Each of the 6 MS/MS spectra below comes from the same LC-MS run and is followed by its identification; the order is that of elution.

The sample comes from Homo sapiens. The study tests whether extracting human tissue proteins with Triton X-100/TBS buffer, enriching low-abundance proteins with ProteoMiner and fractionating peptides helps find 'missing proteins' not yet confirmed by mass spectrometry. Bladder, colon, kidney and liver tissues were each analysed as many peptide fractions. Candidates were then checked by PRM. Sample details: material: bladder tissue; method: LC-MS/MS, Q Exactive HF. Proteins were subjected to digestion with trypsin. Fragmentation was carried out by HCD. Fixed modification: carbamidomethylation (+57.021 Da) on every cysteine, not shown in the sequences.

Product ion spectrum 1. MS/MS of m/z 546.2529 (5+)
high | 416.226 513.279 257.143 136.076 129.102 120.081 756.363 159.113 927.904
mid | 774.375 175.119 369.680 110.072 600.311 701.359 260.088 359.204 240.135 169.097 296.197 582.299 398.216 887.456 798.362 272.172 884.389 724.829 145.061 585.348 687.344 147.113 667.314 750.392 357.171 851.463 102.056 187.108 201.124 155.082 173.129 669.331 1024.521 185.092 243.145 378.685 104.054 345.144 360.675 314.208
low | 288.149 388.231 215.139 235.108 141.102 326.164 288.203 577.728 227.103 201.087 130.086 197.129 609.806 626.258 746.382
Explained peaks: 416.226 b(4), 513.279 b(5), 257.143 b(5)(2+), 120.081 imm(F), 756.363 b(8)-H2O, 159.113 internal SV-CO, 927.904 y(18)(2+), 774.375 b(8), 175.119 y(1), 110.072 imm(H), 600.311 b(6), 701.359 y(7), 260.088 internal SGD, 359.204 y(3), 169.097 internal SV-H2O, 582.299 b(6)-H2O, 398.216 b(4)-H2O, 887.456 y(9), 798.362 y(15)(2+), 884.389 y(17)(2+), 724.829 y(14)(2+), 145.061 internal SG, 687.344 b(7), 667.314 y(13)(2+), 187.108 internal SV, 155.082 internal PG, 669.331 b(7)-H2O, 1024.521 y(10), 185.092 internal SP, 378.685 b(8)-H2O(2+), 388.231 a(4), 609.806 y(12)(2+), 746.382 a(8)
Sequences that fit:
1. RATSPSSSVSGDFDDGHHSVSTPGPSR: 0.99
Modifications: none
Monoisotopic mass: 2726.2281 Da
Source protein: Protein polybromo-1 (PBRM1, Q86U86)
Measured neutral mass: 2726.228 Da

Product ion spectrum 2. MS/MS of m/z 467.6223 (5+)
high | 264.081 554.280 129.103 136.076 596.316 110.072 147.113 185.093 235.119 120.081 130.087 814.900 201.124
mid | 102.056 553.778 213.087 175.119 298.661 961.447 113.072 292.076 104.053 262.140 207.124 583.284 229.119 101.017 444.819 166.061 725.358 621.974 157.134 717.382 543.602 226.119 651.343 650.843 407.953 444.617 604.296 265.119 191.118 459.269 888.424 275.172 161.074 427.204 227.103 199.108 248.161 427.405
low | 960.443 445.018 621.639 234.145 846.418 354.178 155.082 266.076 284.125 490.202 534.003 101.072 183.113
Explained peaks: 129.103 y(1)-H2O, 136.076 imm(Y), 596.316 y(6), 110.072 imm(H), 147.113 y(1), 185.093 a(2), 130.087 y(1)-NH3, 814.900 y(15)(2+), 201.124 y(2)-NH3, 102.056 imm(E), 213.087 b(2), 298.661 y(6)(2+), 104.053 imm(M), 444.819 y(21)(5+) 13C, 725.358 y(7), 621.974 y(17)(3+) 13C, 543.602 y(15)(3+), 226.119 internal PAG, 444.617 y(21)(5+), 888.424 y(8), 275.172 y(3), 445.018 y(21)(5+) 13C2, 621.639 y(17)(3+), 354.178 y(7)-H2O(2+), 284.125 b(3)
Sequences that fit:
1. DPAGMPHPETGKDLYEPSHGAK: 0.90
Modifications: none
Monoisotopic mass: 2333.0746 Da
Source protein: Bifunctional 3'-phosphoadenosine 5'-phosphosulfate synthase 1 (PAPSS1, O43252)
Measured neutral mass: 2333.075 Da

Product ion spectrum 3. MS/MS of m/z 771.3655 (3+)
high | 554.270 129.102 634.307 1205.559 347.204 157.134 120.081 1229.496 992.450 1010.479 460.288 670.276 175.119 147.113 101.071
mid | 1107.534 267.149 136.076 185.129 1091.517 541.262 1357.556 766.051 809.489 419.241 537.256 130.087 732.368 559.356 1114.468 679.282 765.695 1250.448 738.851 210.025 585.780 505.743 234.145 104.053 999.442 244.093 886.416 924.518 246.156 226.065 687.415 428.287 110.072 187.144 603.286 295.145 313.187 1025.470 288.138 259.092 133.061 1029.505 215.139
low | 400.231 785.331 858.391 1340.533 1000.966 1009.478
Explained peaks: 554.270 y(10)(2+), 129.102 y(1)-H2O, 1205.559 b(10), 120.081 imm(F), 992.450 b(8), 1010.479 y(9), 147.113 y(1), 1107.534 y(10), 267.149 a(2), 136.076 imm(Y), 1091.517 b(9), 541.262 y(5), 537.256 b(9)-H2O(2+), 130.087 y(1)-NH3, 765.695 prec-NH3(3+), 505.743 y(9)(2+), 234.145 y(2), 886.416 b(15)(2+), 603.286 b(10)(2+), 295.145 b(2), 785.331 y(7), 1000.966 y(18)-NH3(2+), 1009.478 y(18)(2+)
Sequences that fit:
1. FFEARPEDVNPPKEDYGSSK: 0.90
Modifications: none
Monoisotopic mass: 2311.0757 Da
Source protein: SH3 and PX domain-containing protein 2A (SH3PXD2A, Q5TCZ1)
Measured neutral mass: 2311.075 Da

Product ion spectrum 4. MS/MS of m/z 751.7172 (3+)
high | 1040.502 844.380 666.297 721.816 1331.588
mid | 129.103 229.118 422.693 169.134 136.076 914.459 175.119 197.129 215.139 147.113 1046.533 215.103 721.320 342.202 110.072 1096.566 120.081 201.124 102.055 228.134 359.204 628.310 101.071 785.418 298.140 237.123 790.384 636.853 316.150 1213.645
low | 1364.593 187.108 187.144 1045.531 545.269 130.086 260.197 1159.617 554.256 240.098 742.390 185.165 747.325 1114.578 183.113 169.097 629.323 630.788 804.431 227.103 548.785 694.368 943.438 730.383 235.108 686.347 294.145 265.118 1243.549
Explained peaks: 1040.502 y(10), 844.380 y(8), 422.693 y(8)(2+), 914.459 b(9), 175.119 y(1), 342.202 internal VEI, 1096.566 b(11)-H2O, 102.055 imm(E), 359.204 y(3), 101.071 imm(Q), 785.418 b(8), 1213.645 b(12), 545.269 y(5), 747.325 y(7), 1114.578 b(11), 629.323 b(6), 548.785 b(11)-H2O(2+), 686.347 b(7)
Sequences that fit:
1. KQSVAN[Deamidated]GVEISVPVPSDADSPR: 0.90
2. KQ[Deamidated]SVANGVEISVPVPSDADSPR: 0.10
Modifications: deamidation on N6
Monoisotopic mass: 2252.1285 Da
Source protein: AP-1 complex subunit mu-2 (AP1M2, Q9Y6Q5)
Measured neutral mass: 2252.130 Da

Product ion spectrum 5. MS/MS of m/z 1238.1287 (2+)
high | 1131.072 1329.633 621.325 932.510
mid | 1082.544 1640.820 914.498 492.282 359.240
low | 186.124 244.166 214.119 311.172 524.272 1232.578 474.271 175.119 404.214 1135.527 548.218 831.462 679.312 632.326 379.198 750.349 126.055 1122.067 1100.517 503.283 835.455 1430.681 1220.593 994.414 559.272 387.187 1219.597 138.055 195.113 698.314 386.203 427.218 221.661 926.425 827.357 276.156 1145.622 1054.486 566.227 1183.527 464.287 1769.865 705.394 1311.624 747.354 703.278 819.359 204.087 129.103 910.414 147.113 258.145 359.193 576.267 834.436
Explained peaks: 1131.072 y(20)(2+), 1329.633 y(11), 621.325 internal PPPSIE, 1082.544 y(19)(2+), 1640.820 y(14), 492.282 internal PPPSI, 186.124 a(2), 214.119 b(2), 311.172 b(3), 524.272 internal PPSIE, 1232.578 y(10), 404.214 y(3), 1135.527 y(9), 632.326 y(5), 379.198 internal PPPS, 1122.067 y(20)-H2O(2+), 503.283 y(4), 1430.681 y(12), 387.187 y(3)-NH3, 195.113 internal PP, 698.314 internal PPPQYD, 386.203 y(3)-H2O, 427.218 internal PSIE, 276.156 y(2), 1145.622 b(11), 1769.865 y(15), 705.394 b(7), 1311.624 y(11)-H2O, 747.354 y(6), 129.103 y(1)-H2O, 910.414 y(7), 147.113 y(1), 258.145 y(2)-H2O, 834.436 b(8)
Sequences that fit:
1. NVPPPSIEPLTPPPQYDEVQEK isolated at M+1: 0.90
Modifications: none
Monoisotopic mass: 2473.2377 Da
Source protein: Transmembrane protein 51 (TMEM51, Q9NW97)
Measured neutral mass: 2474.243 Da (M+1 peak)

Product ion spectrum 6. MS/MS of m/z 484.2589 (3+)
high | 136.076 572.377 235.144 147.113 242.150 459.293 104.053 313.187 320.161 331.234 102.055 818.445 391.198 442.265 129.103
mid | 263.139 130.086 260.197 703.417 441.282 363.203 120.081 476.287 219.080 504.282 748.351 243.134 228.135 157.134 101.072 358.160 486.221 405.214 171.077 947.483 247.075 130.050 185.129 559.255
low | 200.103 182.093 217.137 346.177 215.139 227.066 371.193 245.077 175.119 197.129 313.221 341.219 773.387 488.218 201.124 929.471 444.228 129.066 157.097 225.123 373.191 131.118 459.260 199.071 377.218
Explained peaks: 136.076 imm(Y), 572.377 y(5), 235.144 a(2), 147.113 y(1), 242.150 internal LQ, 459.293 y(4), 104.053 imm(M), 313.187 internal LQA, 320.161 b(3), 331.234 y(3), 102.055 imm(E), 818.445 y(7), 391.198 b(4), 442.265 y(4)-NH3, 129.103 y(1)-H2O, 263.139 b(2), 130.086 y(1)-NH3, 260.197 y(2), 703.417 y(6), 441.282 y(4)-H2O, 363.203 a(4), 476.287 a(5), 219.080 internal DM-CO, 504.282 b(5), 748.351 b(7), 243.134 internal LE, 228.135 internal VGA, 157.134 internal AL-CO, 101.072 imm(Q), 358.160 internal LED, 947.483 y(8), 247.075 internal DM, 185.129 internal AL, 200.103 internal QA, 215.139 internal LE-CO, 227.066 internal ED-H2O, 371.193 internal GALE, 245.077 internal ED, 313.221 y(3)-H2O, 341.219 internal VGAL, 488.218 internal DMLQ, 929.471 y(8)-H2O, 444.228 internal MLQA, 129.066 internal GA, 157.097 internal VG, 225.123 internal LE-H2O, 373.191 b(4)-H2O
Sequences that fit:
1. YVGALEDMLQALK: 0.99
Modifications: none
Monoisotopic mass: 1449.7538 Da
Source protein: Vesicle transport protein USE1 (USE1, Q9NZ43)
Measured neutral mass: 1449.755 Da